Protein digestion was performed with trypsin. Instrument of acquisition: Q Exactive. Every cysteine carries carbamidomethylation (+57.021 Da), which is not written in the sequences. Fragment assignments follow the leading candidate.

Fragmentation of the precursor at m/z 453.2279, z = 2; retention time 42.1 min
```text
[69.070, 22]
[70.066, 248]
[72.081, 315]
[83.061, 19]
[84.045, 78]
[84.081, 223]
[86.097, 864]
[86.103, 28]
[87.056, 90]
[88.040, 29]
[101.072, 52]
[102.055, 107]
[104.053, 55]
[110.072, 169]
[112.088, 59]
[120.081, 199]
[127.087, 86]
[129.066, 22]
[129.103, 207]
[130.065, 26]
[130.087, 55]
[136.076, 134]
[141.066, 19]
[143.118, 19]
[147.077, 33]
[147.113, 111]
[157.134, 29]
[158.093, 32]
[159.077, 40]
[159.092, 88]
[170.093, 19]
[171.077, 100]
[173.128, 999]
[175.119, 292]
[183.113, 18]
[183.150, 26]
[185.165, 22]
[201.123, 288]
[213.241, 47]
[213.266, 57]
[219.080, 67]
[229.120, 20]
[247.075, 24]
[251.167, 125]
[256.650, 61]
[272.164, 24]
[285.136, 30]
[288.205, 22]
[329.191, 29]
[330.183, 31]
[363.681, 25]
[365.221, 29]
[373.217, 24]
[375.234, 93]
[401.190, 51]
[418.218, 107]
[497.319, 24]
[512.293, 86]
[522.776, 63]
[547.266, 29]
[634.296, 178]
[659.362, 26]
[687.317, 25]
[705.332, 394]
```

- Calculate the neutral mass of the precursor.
  Result 904.441 Da; calc: (m/z − 1.00728) × 2.

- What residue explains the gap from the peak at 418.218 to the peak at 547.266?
  The residue matching the gap of 129.048 is glutamate (E), residue mass 129.043.

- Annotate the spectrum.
  84.045 imm(E-H2O), 86.097 imm(L/I), 102.055 imm(E), 112.088 imm(R-NH3), 141.066 AS-H2O internal, 158.093 y1-NH3+, 159.077 AS internal, 159.092 imm(W), 173.128 a2+, 175.119 y1+, 183.113 b2-H2O+, 201.123 b2+, 272.164 b3+, 401.190 y3-NH3+, 418.218 y3+, 547.266 y4+, 634.296 y5+, 687.317 y6-H2O+, 705.332 y6+

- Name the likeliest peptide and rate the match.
  SLASEWGR
Probability correct: 99%
Competing matches: none close

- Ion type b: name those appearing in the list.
  b2 and b3.

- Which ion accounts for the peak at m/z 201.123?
  For m/z 201.123, the assignment is b2+: the first 2 residues (SL), charge 1+.